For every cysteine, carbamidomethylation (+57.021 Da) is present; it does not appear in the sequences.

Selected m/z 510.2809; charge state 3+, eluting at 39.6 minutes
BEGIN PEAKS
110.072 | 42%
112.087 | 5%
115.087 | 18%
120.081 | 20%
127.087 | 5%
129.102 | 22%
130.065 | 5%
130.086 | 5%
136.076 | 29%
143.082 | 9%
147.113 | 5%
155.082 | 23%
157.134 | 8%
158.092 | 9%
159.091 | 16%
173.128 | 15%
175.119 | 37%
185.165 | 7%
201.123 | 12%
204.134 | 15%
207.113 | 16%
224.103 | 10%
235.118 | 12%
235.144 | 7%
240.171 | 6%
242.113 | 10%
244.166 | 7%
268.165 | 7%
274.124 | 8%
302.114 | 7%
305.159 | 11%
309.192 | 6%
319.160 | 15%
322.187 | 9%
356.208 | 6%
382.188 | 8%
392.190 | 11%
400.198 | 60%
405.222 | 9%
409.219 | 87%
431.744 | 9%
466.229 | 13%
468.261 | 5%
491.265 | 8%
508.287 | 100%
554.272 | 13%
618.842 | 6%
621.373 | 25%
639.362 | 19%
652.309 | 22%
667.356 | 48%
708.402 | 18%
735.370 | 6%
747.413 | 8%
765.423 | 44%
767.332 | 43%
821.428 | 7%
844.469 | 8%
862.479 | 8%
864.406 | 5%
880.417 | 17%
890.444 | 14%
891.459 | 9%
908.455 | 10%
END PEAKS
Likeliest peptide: YVHPGLPGSLVS[+27.9949]FK, probability 0.75 or YVHPGLPGS[+27.9949]LVSFK, probability 0.10
Precursor neutral mass: 1527.821 Da
Fragment matches, assuming the first: 147.113 -> y1; 621.373 -> y5; 708.402 -> y6; 765.423 -> y7; 862.479 -> y8; 431.744 -> y8++; 400.198 -> b3; 554.272 -> b5; 667.356 -> b6; 821.428 -> b8; 908.455 -> b9; 129.102 -> y1-H2O; 130.086 -> y1-NH3; 747.413 -> y7-H2O; 844.469 -> y8-H2O; 382.188 -> b3-H2O; 890.444 -> b9-H2O; 235.144 -> a2; 639.362 -> a6; 224.103 -> int. PGS-H2O; 242.113 -> int. PGS; 268.165 -> int. PGL; 405.222 -> int. HPGL; 110.072 -> H immonium; 120.081 -> F immonium; 136.076 -> Y immonium

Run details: Digestion enzyme: trypsin. The instrument in this experiment was Q Exactive HF; ions were fragmented by HCD.